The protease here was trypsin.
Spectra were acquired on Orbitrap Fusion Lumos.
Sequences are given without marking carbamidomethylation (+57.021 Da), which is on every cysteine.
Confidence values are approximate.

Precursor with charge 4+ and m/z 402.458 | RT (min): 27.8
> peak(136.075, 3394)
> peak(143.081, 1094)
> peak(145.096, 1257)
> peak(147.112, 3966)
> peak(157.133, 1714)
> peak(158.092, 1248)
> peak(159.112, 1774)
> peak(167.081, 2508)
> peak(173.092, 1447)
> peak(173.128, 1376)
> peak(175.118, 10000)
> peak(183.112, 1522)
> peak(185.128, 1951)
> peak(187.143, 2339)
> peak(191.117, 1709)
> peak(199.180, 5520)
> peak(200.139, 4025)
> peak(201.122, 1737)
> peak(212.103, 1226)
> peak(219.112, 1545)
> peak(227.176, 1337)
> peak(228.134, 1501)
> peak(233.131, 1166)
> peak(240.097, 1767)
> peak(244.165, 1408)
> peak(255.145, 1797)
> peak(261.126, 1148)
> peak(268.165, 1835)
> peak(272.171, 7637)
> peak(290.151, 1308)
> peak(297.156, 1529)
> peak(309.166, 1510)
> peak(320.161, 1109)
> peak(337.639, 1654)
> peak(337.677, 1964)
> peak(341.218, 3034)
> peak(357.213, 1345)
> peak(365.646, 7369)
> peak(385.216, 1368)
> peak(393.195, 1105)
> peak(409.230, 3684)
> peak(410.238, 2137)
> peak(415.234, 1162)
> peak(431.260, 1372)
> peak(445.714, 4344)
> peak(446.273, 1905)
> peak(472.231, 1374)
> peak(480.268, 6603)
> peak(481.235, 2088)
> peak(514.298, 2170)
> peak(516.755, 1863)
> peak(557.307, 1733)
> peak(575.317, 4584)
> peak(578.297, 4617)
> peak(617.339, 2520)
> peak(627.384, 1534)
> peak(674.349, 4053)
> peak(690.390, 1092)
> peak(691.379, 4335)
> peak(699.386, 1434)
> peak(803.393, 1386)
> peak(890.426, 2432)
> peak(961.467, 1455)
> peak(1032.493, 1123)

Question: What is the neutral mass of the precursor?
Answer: The expression (m/z − 1.00728) × 4 evaluates to 1605.803 Da.

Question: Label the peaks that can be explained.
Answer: int(AA) (143.081), a2 (145.096), int(IA-CO) (157.133), y1-NH3 (158.092), b2 (173.092), y1 (175.118), int(IA) (185.128), int(AF-CO) (191.117), int(AF) (219.112), y2-NH3 (255.145), b3-H2O (268.165), y2 (272.171), int(AAF) (290.151), y5^2 (309.166), y6^2 (337.677), b4 (357.213), y7-H2O^2 (393.195), y3 (409.230), b5-H2O (410.238), y8^2 (445.714), y9-H2O^2 (472.231), y4 (480.268), y9^2 (481.235), y10^2 (516.755), b6-H2O (557.307), b6 (575.317), y6 (674.349), b8-H2O (699.386), y7 (803.393), y8 (890.426), y9 (961.467), y10 (1032.493)

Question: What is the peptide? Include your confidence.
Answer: ATIAAFAASEGHAHPR
Estimated confidence: 99%

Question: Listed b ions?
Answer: b2, b4 and b6.

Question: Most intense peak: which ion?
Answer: The ion at m/z 175.118 is y1, corresponding to the last residue (R), charge 1+.

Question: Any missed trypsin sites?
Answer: Zero missed sites.